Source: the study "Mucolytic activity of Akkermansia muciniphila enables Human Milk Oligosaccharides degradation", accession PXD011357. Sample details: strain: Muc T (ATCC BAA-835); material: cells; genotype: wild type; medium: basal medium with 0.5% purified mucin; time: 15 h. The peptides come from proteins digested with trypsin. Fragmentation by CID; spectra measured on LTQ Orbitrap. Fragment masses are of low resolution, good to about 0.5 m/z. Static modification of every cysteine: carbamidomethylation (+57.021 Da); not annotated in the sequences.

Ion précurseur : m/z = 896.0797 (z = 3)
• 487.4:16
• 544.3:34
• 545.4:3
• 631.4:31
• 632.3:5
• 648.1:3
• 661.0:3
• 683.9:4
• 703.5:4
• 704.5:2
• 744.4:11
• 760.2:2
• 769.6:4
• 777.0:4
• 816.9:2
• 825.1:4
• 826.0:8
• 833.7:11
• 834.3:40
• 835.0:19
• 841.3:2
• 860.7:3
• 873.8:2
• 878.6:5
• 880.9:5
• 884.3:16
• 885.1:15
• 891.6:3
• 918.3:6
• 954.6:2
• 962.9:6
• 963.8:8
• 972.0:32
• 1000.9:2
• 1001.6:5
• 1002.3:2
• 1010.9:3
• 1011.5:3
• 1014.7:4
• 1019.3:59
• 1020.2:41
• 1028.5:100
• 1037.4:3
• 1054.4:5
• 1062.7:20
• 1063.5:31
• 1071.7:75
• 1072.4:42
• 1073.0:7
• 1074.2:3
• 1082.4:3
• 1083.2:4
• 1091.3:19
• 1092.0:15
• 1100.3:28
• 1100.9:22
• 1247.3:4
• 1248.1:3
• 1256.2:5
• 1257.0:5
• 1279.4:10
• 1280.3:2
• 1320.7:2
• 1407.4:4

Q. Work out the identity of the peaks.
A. y4+ 487.4, y5+ 544.3, y5+ M+1 545.4, y6+ 631.4, y12++ 661.0, b11++ 683.9, y7+ 744.4, b14++ 833.7, y8+ 891.6, b7+ 918.3, b16++ 972.0, b8+ 1019.3, b8+ M+1 1020.2, b17++ 1028.5, b18++ 1071.7, b19++ 1100.3, b10+ 1279.4, b10+ M+1 1280.3, y12+ 1320.7

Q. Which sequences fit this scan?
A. DFIQHNYTPYSGNEEFLSGPSQR
Certainty: 99%

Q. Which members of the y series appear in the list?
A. y4, y5, y6, y7, y8 and y12.